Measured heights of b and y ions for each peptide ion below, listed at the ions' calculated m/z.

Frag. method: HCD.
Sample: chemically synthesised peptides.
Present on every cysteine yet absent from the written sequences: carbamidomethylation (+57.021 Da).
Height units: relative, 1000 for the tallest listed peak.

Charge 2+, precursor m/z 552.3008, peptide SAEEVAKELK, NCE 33
147.1128, 970 "y1"
159.0764, 970 "b2"
260.1969, 510 "y2"
288.1190, 490 "b3"
344.2236, 70 "y6^2"
389.2395, 290 "y3"
408.7449, 80 "y7^2"
417.1616, 300 "b4"
473.2662, 270 "y8^2"
508.7848, 210 "y9^2"
516.2300, 110 "b5"
517.3344, 390 "y4"
587.2672, 110 "b6"
588.3715, 1000 "y5"
687.4399, 740 "y6"
816.4825, 740 "y7"
844.4047, 220 "b8"
945.5251, 650 "y8"
957.4888, 130 "b9"
1016.5623, 60 "y9"

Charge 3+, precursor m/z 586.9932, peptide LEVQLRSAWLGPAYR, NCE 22
243.1339, 310 "b2"
253.6397, 110 "y4^2"
282.1505, 80 "y5^2"
338.6925, 60 "y6^2"
342.2024, 20 "b3"
370.2267, 20 "b6^2"
431.7321, 70 "y7^2"
449.2613, 50 "b8^2"
506.2722, 270 "y4"
542.3009, 280 "b9^2"
563.2936, 660 "y5"
588.8173, 70 "y10^2"
598.8430, 200 "b10^2"
627.3537, 120 "b11^2"
645.3593, 160 "y11^2"
676.3777, 210 "y6"
709.3886, 330 "y12^2"
758.9228, 1000 "y13^2"
823.4441, 200 "y14^2"
862.4570, 80 "y7"
897.5153, 130 "b8"
1083.5946, 160 "b9"
1196.6786, 20 "b10"
1253.7001, 20 "b11"

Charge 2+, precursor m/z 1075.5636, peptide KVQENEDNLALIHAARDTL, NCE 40
228.1707, 110 "b2"
233.1496, 10 "y2"
356.2292, 160 "b3"
485.2718, 90 "b4"
504.2776, 160 "y4"
540.8116, 10 "y10^2"
575.3148, 310 "y5"
599.3148, 30 "b5"
646.3519, 580 "y6"
728.3574, 30 "b6"
783.4108, 1000 "y7"
843.3843, 70 "b7"
896.4948, 480 "y8"
957.4272, 40 "b8"
1009.5789, 330 "y9"
1070.5112, 20 "b9"
1080.6160, 480 "y10"
1141.5483, 30 "b10"
1193.7001, 130 "y11"
1307.7430, 210 "y12"
1422.7699, 50 "y13"

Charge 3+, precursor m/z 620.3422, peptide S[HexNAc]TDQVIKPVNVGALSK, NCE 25
147.1128, 110 "y1"
234.1448, 320 "y2"
347.2289, 150 "y3"
418.2660, 30 "y4"
442.7636, 100 "y9^2"
475.2875, 220 "y5"
506.8111, 140 "y10^2"
563.3531, 200 "y11^2"
574.3559, 50 "y6"
612.8873, 190 "y12^2"
676.9166, 650 "y13^2"
688.3988, 100 "y7"
734.4301, 560 "y14^2"
784.9540, 40 "y15^2"
884.5200, 1000 "y9"
1012.6149, 450 "y10"
1125.6990, 390 "y11"
1224.7675, 90 "y12"

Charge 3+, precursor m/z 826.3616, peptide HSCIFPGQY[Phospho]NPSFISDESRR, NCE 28
175.1190, 60 "y1"
225.0982, 520 "b2"
274.1510, 280 "y4^2"
375.1805, 160 "y6^2"
385.1289, 190 "b3"
431.7225, 60 "y7^2"
498.2129, 260 "b4"
505.2567, 140 "y8^2"
547.2947, 40 "y4"
597.2991, 230 "y10^2"
645.2814, 450 "b5"
749.3536, 50 "y6"
775.8354, 50 "y12^2"
908.3817, 140 "b15^2"
916.9018, 1000 "y15^2"
990.4360, 330 "y16^2"
1046.9780, 60 "y17^2"
1126.9934, 250 "y18^2"
1170.5094, 300 "y19^2"
1193.5909, 50 "y10"

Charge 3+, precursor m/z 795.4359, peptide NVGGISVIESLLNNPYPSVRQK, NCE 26
214.1186, 194 "b2"
271.1401, 21 "b3"
328.1616, 54 "b4"
441.2456, 32 "b5"
658.3595, 11 "y11^2"
714.4257, 65 "y6"
758.4175, 32 "y13^2"
822.9388, 65 "y14^2"
879.4809, 108 "y15^2"
929.0151, 54 "y16^2"
972.5311, 269 "y17^2"
974.5418, 54 "y8"
1029.0731, 54 "y18^2"
1057.5839, 108 "y19^2"
1086.0946, 1000 "y20^2"
1088.5847, 21 "y9"
1135.6288, 11 "y21^2"
1202.6277, 21 "y10"
1315.7117, 21 "y11"

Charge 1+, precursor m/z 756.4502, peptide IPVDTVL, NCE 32
211.1441, 1000 "b2"
231.1703, 110 "y2"
310.2125, 370 "b3"
425.2395, 860 "b4"
526.2871, 790 "b5"
625.3555, 560 "b6"
643.3661, 620 "y6"

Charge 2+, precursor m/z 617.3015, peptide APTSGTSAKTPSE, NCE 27
148.0604, 70 "y1"
169.0972, 310 "b2"
235.0925, 70 "y2"
270.1448, 260 "b3"
332.1452, 890 "y3"
357.1768, 150 "b4"
414.1983, 90 "b5"
433.1929, 200 "y4"
451.7325, 20 "b10^2"
500.2589, 80 "b11^2"
515.2460, 170 "b6"
533.2566, 80 "y11^2"
543.7749, 160 "b12^2"
561.2878, 150 "y5"
581.7830, 1000 "y12^2"
602.2780, 50 "b7"
632.3250, 130 "y6"
673.3151, 50 "b8"
719.3570, 190 "y7"
801.4101, 90 "b9"
820.4047, 110 "y8"
877.4261, 200 "y9"
902.4578, 270 "b10"
964.4582, 210 "y10"
1065.5059, 220 "y11"
1086.5426, 20 "b12"

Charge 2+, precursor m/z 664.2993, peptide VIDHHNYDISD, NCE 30
134.0448, 50 "y1"
213.1598, 40 "b2"
221.0768, 300 "y2"
334.1609, 30 "y3"
358.6774, 50 "b6^2"
440.2090, 40 "b7^2"
465.2456, 20 "b4"
497.7225, 1000 "b8^2"
554.2645, 90 "b9^2"
597.7805, 110 "b10^2"
602.3045, 50 "b5"
716.3475, 50 "b6"
879.4108, 60 "b7"
994.4377, 380 "b8"
1107.5217, 80 "b9"
1115.4388, 60 "y9"

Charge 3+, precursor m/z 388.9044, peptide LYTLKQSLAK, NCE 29
147.1128, 970 "y1"
218.1499, 550 "y2"
277.1547, 200 "b2"
331.2340, 140 "y3"
337.7134, 360 "y6^2"
394.2554, 390 "y7^2"
418.2660, 400 "y4"
444.7793, 1000 "y8^2"
526.3110, 800 "y9^2"
546.3246, 440 "y5"
674.4196, 990 "y6"
787.5036, 340 "y7"
888.5513, 130 "y8"

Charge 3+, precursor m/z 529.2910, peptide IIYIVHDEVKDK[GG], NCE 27
227.1754, 110 "b2"
261.1557, 30 "y1"
376.1827, 20 "y2"
390.2387, 20 "b3"
492.7409, 110 "y7^2"
504.2776, 30 "y3"
542.2751, 130 "y8^2"
598.8171, 70 "y9^2"
603.3461, 20 "y4"
680.3488, 1000 "y10^2"
732.3887, 20 "y5"
736.8908, 220 "y11^2"
847.4156, 60 "y6"
984.4745, 70 "y7"
1083.5430, 30 "y8"

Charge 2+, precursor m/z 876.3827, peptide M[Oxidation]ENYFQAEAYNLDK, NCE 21
147.1128, 110 "y1"
262.1397, 320 "y2"
277.0853, 610 "b2"
375.2238, 180 "y3"
391.1282, 260 "b3"
489.2667, 370 "y4"
554.1915, 810 "b4"
652.3301, 410 "y5"
701.2599, 290 "b5"
723.3672, 510 "y6"
738.3437, 90 "y12^2"
829.3185, 290 "b6"
852.4098, 440 "y7"
900.3557, 210 "b7"
923.4469, 880 "y8"
1029.3982, 120 "b8"
1051.5055, 810 "y9"
1100.4353, 110 "b9"
1198.5739, 1000 "y10"
1263.4987, 100 "b10"
1361.6372, 420 "y11"
1475.6802, 440 "y12"

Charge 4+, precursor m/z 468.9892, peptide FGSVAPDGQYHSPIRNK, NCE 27
147.1128, 40 "y1"
205.0972, 220 "b2"
261.1557, 20 "y2"
292.1292, 110 "b3"
314.2005, 20 "y5^2"
357.7165, 30 "y6^2"
391.1976, 70 "b4"
400.5475, 60 "y10^3"
426.2459, 30 "y7^2"
462.2347, 90 "b5"
471.2408, 1000 "y12^3"
494.9198, 240 "y13^3"
507.7776, 80 "y8^2"
571.8069, 30 "y9^2"
600.3176, 400 "y10^2"
627.3937, 140 "y5"
657.8311, 450 "y11^2"
706.3575, 1000 "y12^2"
714.4257, 130 "y6"
741.8760, 380 "y13^2"
791.4102, 30 "y14^2"
851.4846, 20 "y7"
1014.5479, 20 "y8"